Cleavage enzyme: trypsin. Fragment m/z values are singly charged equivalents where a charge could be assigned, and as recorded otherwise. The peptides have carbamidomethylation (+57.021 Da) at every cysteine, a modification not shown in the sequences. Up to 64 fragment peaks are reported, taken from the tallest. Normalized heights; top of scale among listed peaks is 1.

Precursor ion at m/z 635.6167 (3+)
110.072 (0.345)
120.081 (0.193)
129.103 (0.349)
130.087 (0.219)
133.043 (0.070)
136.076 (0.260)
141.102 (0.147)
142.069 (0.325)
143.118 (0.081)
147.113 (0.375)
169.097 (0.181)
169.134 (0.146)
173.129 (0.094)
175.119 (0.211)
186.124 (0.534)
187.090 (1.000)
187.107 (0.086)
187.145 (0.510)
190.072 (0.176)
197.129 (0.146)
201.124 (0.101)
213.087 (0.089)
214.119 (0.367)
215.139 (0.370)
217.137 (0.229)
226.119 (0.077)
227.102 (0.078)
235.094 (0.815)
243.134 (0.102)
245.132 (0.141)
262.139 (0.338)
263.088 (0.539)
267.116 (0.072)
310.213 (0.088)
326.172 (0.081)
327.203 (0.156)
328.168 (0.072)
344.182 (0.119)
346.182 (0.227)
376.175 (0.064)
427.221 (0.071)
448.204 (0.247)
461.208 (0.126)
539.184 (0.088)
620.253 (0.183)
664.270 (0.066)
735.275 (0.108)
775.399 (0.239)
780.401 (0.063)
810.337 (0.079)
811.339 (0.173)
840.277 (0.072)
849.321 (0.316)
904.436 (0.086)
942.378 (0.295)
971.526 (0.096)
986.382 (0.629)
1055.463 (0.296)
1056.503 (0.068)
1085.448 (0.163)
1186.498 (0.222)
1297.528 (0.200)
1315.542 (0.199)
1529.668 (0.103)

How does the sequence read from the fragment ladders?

For the precursor at m/z 635.6167 in charge state 3+, the neutral mass is 1903.828 Da.

For the y series, read from the C-terminus and start from water plus a proton (19.018):
y1 147.113: +128.095 = K
y2 262.139: +115.026 = D
y ion 448.204: +186.065 = a mass that would fit W, or A + D, or E + G
y ion 620.253: +172.049 = a mass that would fit D + G
y ion 735.275: +115.022 = D
y ion 849.321: +114.046 = N
y ion 986.382: +137.061 = H
y ion 1085.448: +99.066 = V
y ion 1186.498: +101.050 = T
y ion 1315.542: +129.044 = E
y ion 1529.668: +214.126 = a mass that would fit L/I + T
Between the last y ion and the whole peptide (MH+): 375.17 = a gap of unknown composition

b ladder (N-terminus first), start = proton (1.007):
b2 263.088: +262.081 = a mass that would fit D + F, or D + M(+15.99), or M + M
b3 376.175: +113.087 = L/I

Reading, N- to C-terminus: <gap 262.081>L<gap 214.126>ETVHND<gap 172.049><gap 186.065>DK (unresolved stretches are given as masses). Each L may be isoleucine.

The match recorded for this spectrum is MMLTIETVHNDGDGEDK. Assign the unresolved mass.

The gap of 262.081 is MM, calculated 262.081.
The gap of 214.126 is TI, calculated 214.132.
The gap of 172.049 is GD, calculated 172.048.
The gap of 186.065 is GE, calculated 186.064.
Its calculated mass is 1903.829 Da, and the precursor gives 1903.828.

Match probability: 0.99
Peak identities:
- 187.09: y3-H2O(2+)
- 235.09: a2
- 986.38: y9
- 263.09: b2
- 187.15: LT-CO internal
- 147.11: y1
- 215.14: LT internal
- 129.10: y1-H2O
- 110.07: immonium H
- 262.14: y2
- 849.32: y8
- 448.20: y4
- 217.14: ML-CO internal
- 346.18: MLT internal
- 1186.50: y11
- 130.09: y1-NH3
- 1297.53: y12-H2O
- 1315.54: y12
- 620.25: y6
- 1085.45: y10
- 197.13: LT-H2O internal
- 245.13: ML internal
- 344.18: TIE internal
- 735.28: y7
- 1529.67: y14
- 243.13: IE internal
- 201.12: TV internal
- 173.13: TV-CO internal
- 326.17: TIE-H2O internal
- 328.17: MLT-H2O internal
- 376.18: b3